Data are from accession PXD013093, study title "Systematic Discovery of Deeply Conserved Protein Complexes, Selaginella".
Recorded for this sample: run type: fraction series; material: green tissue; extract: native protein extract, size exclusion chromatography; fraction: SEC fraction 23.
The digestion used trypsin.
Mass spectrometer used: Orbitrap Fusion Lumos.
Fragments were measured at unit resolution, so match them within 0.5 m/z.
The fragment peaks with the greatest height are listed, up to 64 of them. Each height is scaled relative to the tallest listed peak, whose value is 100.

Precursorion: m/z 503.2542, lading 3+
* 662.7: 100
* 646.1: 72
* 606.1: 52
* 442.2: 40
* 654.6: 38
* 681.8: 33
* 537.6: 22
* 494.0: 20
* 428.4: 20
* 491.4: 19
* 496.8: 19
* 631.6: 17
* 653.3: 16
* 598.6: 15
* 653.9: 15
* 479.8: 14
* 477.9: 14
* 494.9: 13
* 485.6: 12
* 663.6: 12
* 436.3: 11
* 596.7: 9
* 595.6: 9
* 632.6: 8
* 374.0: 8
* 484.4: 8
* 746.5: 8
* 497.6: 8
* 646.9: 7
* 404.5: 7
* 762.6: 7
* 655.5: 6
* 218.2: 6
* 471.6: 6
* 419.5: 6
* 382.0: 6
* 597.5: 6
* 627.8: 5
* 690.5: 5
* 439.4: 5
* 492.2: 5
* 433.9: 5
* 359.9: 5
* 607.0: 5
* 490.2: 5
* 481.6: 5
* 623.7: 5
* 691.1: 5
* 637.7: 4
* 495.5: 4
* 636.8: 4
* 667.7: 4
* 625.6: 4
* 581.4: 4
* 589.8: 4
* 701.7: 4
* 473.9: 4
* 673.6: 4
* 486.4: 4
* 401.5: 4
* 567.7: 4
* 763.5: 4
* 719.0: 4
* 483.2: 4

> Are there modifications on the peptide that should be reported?
No reportable modification.

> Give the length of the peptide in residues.
It has 13 residues.

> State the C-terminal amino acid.
K, lysine.

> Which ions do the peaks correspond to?
484.4 [y4], 494.0 [y8++], 537.6 [y9++ +S], 606.1 [y10++ +H], 662.7 [y11++ +L], 442.2 [y11+++], 719.0 [y12++ +L], 479.8 [y12+++], 374.0 [b7++], 646.1 [b11++], 681.8 [b12++ +A]

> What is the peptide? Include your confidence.
  ALLHSSHMFHEAK (firm)

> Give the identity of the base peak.
The ion observed at m/z 662.7 is y11++. It represents the last 11 residues (LHSSHMFHEAK), charge 2+.

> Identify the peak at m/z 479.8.
At m/z 479.8: y12+++, corresponding to the last 12 residues (LLHSSHMFHEAK), charge 3+.

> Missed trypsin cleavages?
The peptide contains none.

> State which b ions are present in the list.
b7, b11 and b12.